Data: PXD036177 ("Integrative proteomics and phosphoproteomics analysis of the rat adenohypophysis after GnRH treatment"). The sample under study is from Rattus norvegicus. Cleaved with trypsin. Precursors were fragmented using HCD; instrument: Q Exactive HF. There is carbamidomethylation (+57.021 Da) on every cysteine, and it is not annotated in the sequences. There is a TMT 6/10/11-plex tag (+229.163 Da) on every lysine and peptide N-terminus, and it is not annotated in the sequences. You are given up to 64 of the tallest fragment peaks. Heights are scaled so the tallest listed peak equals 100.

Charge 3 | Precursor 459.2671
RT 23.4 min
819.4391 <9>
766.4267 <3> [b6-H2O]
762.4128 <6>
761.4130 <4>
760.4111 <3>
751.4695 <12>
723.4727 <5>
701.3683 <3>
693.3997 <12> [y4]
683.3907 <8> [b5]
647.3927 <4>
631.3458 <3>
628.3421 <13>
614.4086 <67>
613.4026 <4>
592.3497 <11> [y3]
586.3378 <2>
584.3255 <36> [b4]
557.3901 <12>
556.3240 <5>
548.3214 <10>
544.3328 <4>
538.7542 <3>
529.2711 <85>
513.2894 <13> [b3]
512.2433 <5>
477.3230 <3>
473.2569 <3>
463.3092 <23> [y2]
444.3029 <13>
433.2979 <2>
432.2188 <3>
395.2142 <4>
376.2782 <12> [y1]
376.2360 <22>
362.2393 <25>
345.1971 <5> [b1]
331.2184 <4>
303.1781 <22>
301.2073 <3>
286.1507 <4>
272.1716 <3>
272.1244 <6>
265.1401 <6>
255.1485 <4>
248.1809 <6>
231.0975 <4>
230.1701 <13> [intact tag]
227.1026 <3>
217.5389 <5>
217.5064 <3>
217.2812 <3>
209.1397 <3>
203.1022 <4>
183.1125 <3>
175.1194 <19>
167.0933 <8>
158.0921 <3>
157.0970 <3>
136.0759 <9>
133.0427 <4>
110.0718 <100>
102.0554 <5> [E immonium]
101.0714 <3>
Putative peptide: DPAAVTESK
Assignment confidence: 99%
Theoretical neutral mass: 1374.7760 Da
Error: +2.5 ppm
Share of listed intensity explained: 20%
Species: Rattus norvegicus
Order taken from the database: P2-A3